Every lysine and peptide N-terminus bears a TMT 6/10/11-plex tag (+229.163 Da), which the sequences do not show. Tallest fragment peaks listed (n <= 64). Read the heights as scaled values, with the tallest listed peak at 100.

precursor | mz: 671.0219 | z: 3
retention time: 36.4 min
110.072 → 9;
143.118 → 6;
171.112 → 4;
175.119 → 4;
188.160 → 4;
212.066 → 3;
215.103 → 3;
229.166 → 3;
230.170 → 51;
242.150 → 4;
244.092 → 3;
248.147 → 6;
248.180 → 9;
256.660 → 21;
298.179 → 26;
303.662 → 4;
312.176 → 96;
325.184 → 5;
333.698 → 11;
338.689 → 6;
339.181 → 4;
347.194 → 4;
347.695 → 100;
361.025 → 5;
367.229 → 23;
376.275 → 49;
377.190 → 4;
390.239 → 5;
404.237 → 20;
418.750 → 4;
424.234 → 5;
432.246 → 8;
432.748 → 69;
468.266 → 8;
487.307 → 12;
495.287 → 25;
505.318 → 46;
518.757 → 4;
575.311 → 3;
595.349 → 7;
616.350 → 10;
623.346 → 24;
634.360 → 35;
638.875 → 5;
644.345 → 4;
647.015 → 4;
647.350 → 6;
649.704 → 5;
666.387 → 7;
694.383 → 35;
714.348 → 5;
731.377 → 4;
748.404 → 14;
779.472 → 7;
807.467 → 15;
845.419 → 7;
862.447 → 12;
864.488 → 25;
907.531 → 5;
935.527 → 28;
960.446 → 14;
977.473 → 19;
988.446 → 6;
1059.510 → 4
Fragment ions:
ion	m/z
y1+	376.275
y2+	505.318
y3+	634.360
y4+	748.404
y5+	862.447
y6+	977.473
b1+	367.229
b2+	495.287
b2++	248.147
b3+	623.346
b3++	312.176
b4+	694.383
b4++	347.695
b5+	807.467
b5++	404.237
b6+	864.488
b6++	432.748
b7+	935.527
b7++	468.266
b9++	575.311
y2-H2O+	487.307
y3-H2O+	616.350
y4-NH3+	731.377
y5-NH3+	845.419
y6-NH3+	960.446
y7-NH3+	1059.510
b3-NH3++	303.662
b4-H2O++	338.689
b4-NH3++	339.181
b6-NH3++	424.234
a3+	595.349
a4+	666.387
a5+	779.472
a7+	907.531
int. LG-CO	143.118
int. LG	171.112
int. VD	215.103
int. ALG	242.150
int. NE	244.092
imm(H)	110.072
whole tag	230.170
Suggested sequence: HQQALGAVDNNEEK, probability 99%
Chemical formula: C79[13C]8H141N23[15N]2O29 | Calculated mass: 2010.0536 Da | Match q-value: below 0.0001 | Neutral mass: 2010.044 Da | Order taken from the database: none

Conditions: Sample organism: Equus caballus. Experimental condition: strain: Warmblood; material: gluteus medius muscle; mixed groups: myofibrillar myopathy and control horses in one TMT10 set; extract: RIPA buffer protein extract, tryptic peptides. Proteins were cut into peptides with trypsin. The measurements were made on Q Exactive HF.